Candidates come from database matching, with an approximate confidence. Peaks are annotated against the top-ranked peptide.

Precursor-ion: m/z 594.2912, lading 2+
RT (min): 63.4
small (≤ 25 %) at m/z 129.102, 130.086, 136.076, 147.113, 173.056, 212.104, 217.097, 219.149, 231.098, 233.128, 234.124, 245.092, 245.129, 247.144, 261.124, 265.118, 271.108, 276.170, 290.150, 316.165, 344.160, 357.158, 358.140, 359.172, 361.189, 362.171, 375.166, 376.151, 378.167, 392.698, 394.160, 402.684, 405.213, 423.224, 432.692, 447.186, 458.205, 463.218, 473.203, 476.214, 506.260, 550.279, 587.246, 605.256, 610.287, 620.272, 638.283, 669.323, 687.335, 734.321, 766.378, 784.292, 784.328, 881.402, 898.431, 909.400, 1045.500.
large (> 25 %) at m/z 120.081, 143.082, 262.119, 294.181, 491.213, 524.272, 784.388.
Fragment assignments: y1 +K at 147.113, y2 +F at 294.181, y3 +E at 423.224, y4 +T at 524.272, y5 +Y at 687.335, y6 +P at 784.388, y6++ at 392.698, y7 +N at 898.431, y8 +F at 1045.500, b1 +[Carbamyl]-V at 143.082, b2 +F at 290.150, y1-H2O at 129.102, y1-NH3 at 130.086, y2-H2O at 276.170, y3-H2O at 405.213, y4-H2O at 506.260, y5-H2O at 669.323, y6-H2O at 766.378, y7-NH3 at 881.402, int NP at 212.104, int TE at 231.098, int PY-CO at 233.128, int FN-CO at 234.124, int PY at 261.124, int FN at 262.119, int YT at 265.118, int PYT-H2O at 344.160, int FNP at 359.172, int PYT at 362.171, int NPY at 375.166, int YTE-H2O at 376.151, int TEF at 378.167, int YTE at 394.160, int NPYT at 476.214, int PYTE at 491.213, int PYTEF at 638.283, F immonium at 120.081, Y immonium at 136.076
Call: [Carbamyl]-VFNPYTEFK [0.99]
Modified residues: carbamylation on the N-terminus
Monoisotopic mass: 1186.5659 Da
Mass error: +1.7 ppm
Bonds covered: 8 of 8
Protein match: EF-hand domain-containing protein D2 (EFHD2, Q96C19)
Location: 79-87
Taxon: Homo sapiens
Observed mass: 1186.568 Da

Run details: The sample under study is from Homo sapiens. The sample: clinical group: histologically normal; time: adult; material: monocytes; extract: basic reversed-phase peptide fractionation; method: basic reversed-phase fractionation, LTQ Orbitrap Elite; fraction: 26. Proteins were subjected to digestion with trypsin. Acquired with HCD fragmentation.